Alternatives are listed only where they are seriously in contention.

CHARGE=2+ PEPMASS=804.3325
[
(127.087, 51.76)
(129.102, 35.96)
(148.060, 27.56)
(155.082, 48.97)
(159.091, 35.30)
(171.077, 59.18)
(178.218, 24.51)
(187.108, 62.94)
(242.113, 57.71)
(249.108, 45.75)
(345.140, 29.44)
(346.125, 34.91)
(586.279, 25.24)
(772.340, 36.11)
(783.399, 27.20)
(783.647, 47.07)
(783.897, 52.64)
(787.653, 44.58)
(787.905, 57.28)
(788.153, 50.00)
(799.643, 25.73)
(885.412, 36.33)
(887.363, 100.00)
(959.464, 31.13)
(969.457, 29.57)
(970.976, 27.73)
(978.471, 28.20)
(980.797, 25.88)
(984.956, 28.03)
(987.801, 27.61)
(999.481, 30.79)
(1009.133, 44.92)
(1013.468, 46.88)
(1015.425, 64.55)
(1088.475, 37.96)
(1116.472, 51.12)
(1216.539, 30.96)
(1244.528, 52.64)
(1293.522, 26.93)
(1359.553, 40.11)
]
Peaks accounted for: {"148.06": "y1", "249.11": "y2", "1293.52": "y11", "586.28": "b4", "772.34": "b6", "887.36": "b7", "1015.43": "b8", "1116.47": "b9", "1244.53": "b10", "1359.55": "b11", "346.13": "y3-H2O", "1088.48": "a9", "1216.54": "a10", "345.14": "int. DQT", "159.09": "imm W"}
Candidate: WQRDGEDQTQDTE
Estimated probability: 99%
Calculated mass: 1606.6496 Da
Observed mass: 1606.650 Da

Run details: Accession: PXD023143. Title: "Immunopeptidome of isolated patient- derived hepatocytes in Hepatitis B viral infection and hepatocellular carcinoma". Taxonomy: Homo sapiens. Sample conditions: extract: HLA-I bound peptides (immunoprecipitation). Take into account that no protease digestion was applied to these peptides. Spectra were acquired by HCD fragmentation; the instrument was Orbitrap Fusion Lumos.